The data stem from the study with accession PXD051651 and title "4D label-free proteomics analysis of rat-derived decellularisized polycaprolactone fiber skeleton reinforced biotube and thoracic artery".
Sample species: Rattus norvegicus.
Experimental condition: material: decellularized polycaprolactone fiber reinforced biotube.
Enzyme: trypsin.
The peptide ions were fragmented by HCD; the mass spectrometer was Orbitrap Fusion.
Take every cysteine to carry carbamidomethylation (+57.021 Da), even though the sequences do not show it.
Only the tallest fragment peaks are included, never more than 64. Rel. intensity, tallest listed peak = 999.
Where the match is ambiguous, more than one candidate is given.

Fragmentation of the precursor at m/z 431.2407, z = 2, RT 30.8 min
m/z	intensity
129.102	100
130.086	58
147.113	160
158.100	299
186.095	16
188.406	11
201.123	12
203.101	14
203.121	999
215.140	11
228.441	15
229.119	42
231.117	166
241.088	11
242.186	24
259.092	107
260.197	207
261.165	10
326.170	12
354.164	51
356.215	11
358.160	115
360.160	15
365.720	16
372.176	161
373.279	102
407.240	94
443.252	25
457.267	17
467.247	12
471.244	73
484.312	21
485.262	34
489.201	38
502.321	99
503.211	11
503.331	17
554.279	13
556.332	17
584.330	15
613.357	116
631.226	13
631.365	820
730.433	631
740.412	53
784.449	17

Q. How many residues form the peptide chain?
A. 7 amino acid residues.

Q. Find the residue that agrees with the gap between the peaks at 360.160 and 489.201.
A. The match is glutamate (E): gap 129.041, residue mass 129.043.

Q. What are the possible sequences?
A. MVEEILK (0.99)

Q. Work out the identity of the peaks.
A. 203.121 [a2] | 631.365 [y5] | 730.433 [y6] | 260.197 [y2] | 231.117 [b2] | 372.176 [internal-EEI] | 147.113 [y1] | 613.357 [y5-H2O] | 358.160 [internal-VEE] | 259.092 [internal-EE] | 373.279 [y3] | 129.102 [y1-H2O] | 502.321 [y4] | 471.244 [internal-VEEI] | 130.086 [y1-NH3] | 354.164 [internal-EEI-H2O] | 229.119 [internal-VE] | 489.201 [b4] | 485.262 [internal-EEIL] | 242.186 [y2-H2O] | 484.312 [y4-H2O] | 365.720 [y6++] | 360.160 [b3] | 201.123 [internal-VE-CO] | 356.215 [internal-EIL]

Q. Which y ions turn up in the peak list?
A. y1, y2, y3, y4, y5 and y6.

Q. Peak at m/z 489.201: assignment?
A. mz=489.201; ion=b4; description=the first 4 residues (MVEE), charge 1+

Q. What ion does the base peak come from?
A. What appears at m/z 203.121 is a2, namely the first 2 residues (MV), charge 1+, minus CO.